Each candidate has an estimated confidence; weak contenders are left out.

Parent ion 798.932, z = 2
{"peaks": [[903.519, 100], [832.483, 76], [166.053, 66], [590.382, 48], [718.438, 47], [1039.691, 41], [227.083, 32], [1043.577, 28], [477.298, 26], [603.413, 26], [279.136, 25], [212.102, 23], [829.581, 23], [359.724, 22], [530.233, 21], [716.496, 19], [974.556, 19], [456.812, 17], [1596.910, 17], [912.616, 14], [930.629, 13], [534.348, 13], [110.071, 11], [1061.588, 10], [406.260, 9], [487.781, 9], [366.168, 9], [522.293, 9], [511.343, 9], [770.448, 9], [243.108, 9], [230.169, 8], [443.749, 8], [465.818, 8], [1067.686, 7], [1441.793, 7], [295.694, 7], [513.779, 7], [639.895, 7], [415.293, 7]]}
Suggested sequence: [TMTpro]-TALQNAASVASLM[Oxidation] (0.99)
Theoretical neutral mass: 1595.8513 Da; Backbone bonds with an ion: 11 of 12; Measured neutral mass: 1595.849 Da
Identified fragments: 166.053: y1, 243.108: internal QN, 279.136: y2, 366.168: y3, 406.260: b1, 477.298: b2, 590.382: b3, 718.438: b4, 832.483: b5, 903.519: b6, 974.556: b7, 1043.577: b8-18, 1061.588: b8

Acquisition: The peptides result from digestion with trypsin. MS used: Orbitrap Exploris 480. Note that fragments of known charge are reported as if singly charged.